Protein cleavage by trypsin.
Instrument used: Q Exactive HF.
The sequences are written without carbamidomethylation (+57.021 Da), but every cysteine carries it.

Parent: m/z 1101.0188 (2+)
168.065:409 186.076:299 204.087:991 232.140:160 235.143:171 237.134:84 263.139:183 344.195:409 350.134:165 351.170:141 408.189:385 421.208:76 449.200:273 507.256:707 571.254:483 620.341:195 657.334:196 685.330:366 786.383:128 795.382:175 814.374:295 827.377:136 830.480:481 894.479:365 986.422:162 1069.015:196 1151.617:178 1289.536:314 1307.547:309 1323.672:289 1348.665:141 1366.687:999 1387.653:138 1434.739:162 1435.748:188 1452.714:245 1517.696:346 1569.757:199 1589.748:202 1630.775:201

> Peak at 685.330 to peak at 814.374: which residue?
The residue mass of glutamate (E) is 129.043, which matches the gap of 129.044.

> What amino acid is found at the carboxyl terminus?
Lysine [K].

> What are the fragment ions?
a2	235.143
b2	263.139
y4-CH4SO	344.195
internal-YGE	350.134
y3	351.170
y4	408.189
a4	421.208
b4	449.200
y5-CH4SO	507.256
y5	571.254
y6-CH4SO	620.341
a6	657.334
b6	685.330
a7	786.383
y15-CH4SO²⁺	795.382
b7	814.374
y15²⁺	827.377
y8-CH4SO	830.480
y8	894.479
b9	986.422
precursor-CH4SO²⁺	1069.015
b12-H2O	1289.536
b12	1307.547
y13	1387.653
b14	1517.696
y15-CH4SO	1589.748
b15	1630.775

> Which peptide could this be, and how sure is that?
VYGEVHEGDSSFPLIYGGM[Oxidation]K
Probability: 0.99

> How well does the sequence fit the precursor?
Referenced to the computed m/z of 1101.0146, the error is +3.8 ppm.

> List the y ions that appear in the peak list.
y3, y4, y5, y8, y13 and y15.